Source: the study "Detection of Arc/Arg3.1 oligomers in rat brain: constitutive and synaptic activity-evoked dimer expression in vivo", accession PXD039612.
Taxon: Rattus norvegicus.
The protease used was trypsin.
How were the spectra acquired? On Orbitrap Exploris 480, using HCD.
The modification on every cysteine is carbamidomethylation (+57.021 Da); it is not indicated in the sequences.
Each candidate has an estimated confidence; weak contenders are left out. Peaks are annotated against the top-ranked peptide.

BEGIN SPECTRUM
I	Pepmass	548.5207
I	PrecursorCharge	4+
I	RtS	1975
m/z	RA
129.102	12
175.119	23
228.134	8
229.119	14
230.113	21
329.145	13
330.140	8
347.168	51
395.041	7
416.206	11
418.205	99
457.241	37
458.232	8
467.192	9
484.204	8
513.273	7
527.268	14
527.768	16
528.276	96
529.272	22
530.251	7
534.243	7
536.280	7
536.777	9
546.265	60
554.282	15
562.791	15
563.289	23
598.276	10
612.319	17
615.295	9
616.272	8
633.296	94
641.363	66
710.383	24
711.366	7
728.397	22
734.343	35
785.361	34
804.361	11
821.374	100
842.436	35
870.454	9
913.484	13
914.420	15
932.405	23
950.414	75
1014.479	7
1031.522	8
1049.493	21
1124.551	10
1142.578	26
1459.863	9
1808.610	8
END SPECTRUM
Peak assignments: y1 +R = 175.119, y3 +GD = 347.168, y4 +A = 418.205, y5 +Q = 546.265, y6 +S = 633.296, y7 +T = 734.343, y8 +S = 821.374, y9 +E = 950.414, y10 +V = 1049.493, b5 = 457.241, b6 +A = 528.276, b7 +L = 641.363, b8 +S = 728.397, b9 +N = 842.436, b10 +A = 913.484, b12++ +TG = 536.280, b13 +A = 1142.578, y3-NH3 = 330.140, y6-NH3 = 616.272, y9-H2O = 932.405, b8-H2O = 710.383, b8-NH3 = 711.366, b12-H2O++ = 527.268, b12-NH3++ = 527.768, b13-H2O++ = 562.791, b14-H2O++ = 612.319, int. GAV = 228.134, int. VE = 229.119, int. ATG = 230.113, int. AEGA = 329.145, b12++ isotope = 536.777
Best hit: KAEGAALSNATGAVESTSQAGDR
Chance of being right: 0.99
PTMs: none
Formula: C87H147N29O37
Intensity explained: 80%
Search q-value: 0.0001
Protein: Protein kinase C and casein kinase substrate in neurons protein 1 (Pacsin1, Q9Z0W5)
Protein positions: 319-341
Precursor neutral mass: 2190.054 Da